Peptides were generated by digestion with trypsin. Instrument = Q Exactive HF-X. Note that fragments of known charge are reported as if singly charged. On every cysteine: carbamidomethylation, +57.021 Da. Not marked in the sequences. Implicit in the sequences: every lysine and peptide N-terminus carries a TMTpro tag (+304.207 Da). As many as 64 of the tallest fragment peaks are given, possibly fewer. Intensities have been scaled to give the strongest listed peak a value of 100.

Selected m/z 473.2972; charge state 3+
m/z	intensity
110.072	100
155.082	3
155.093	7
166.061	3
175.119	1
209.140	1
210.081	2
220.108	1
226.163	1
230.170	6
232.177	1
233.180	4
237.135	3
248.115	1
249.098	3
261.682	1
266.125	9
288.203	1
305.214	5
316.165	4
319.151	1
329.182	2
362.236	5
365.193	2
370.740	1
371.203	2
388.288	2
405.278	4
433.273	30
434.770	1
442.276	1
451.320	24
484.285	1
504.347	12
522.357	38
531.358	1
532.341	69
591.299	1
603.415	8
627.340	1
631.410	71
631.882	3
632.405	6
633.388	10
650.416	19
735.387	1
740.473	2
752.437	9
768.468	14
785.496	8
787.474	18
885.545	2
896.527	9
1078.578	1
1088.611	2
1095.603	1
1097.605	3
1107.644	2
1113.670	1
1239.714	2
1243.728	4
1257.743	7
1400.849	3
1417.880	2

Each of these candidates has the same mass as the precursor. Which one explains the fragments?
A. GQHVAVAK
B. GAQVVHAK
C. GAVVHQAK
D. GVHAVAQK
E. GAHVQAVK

Answer: C
Ion matches (b and y): 8 for A, 8 for B, 13 for C, 6 for D and 5 for E.

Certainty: 99%
Ions assigned:
  110.072 Imm-H
  209.140 internal-VH-CO
  226.163 y1++
  237.135 internal-VH
  261.682 y2++
  266.125 internal-HQ
  305.214 cleaved tag
  362.236 b1
  365.193 internal-VHQ
  405.278 a2
  433.273 b2
  451.320 y1
  484.285 b7++
  504.347 a3
  522.357 y2
  532.341 b3
  603.415 a4
  631.410 b4
  632.405 y3-H2O
  633.388 y3-NH3
  650.416 y3
  740.473 a5
  768.468 b5
  787.474 y4
  896.527 b6
  1417.880 precursor